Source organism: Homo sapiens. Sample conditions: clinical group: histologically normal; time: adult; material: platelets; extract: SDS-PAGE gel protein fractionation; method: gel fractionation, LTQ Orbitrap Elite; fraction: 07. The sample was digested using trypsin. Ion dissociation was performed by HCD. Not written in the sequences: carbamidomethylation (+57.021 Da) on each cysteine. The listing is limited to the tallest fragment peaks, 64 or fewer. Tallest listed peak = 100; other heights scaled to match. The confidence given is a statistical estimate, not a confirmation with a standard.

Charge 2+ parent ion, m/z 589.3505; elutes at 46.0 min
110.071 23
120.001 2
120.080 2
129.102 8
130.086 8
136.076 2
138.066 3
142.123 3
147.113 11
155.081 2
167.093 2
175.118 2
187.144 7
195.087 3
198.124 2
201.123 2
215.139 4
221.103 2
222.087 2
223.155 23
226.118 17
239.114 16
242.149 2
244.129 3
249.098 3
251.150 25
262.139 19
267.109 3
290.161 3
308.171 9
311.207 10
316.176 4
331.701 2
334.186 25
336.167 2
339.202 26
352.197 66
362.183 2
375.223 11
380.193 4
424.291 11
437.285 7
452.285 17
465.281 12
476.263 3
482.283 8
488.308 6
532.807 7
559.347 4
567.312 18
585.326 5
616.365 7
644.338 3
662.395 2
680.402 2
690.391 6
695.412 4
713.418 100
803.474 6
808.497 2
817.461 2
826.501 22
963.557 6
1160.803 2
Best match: ITHLPGALLDK
Estimated probability: 99%
Alternatives: nothing close
Explained intensity: 85%
Bonds covered: 10 of 10
Neutral mass: 1176.686 Da
Fragment annotation:
713.42 y7
352.20 b3
339.20 int LPGA
334.19 b3-H2O
251.15 int HL
110.07 immonium H
223.16 int HL-CO
826.50 y8
262.14 y2
567.31 int PGALLD
226.12 int PGA
452.29 int PGALL
239.11 int TH
465.28 b4
375.22 y3
147.11 y1
129.10 y1-H2O
482.28 y9^2+
130.09 y1-NH3
437.29 a4
187.14 a2
532.81 y10^2+
616.37 y6
488.31 y4
963.56 y9
803.47 b8
690.39 b7
695.41 y7-H2O
559.35 y5
215.14 b2
244.13 y2-H2O
808.50 y8-H2O
221.10 int TH-H2O
662.40 a7
155.08 int PG
242.15 int GAL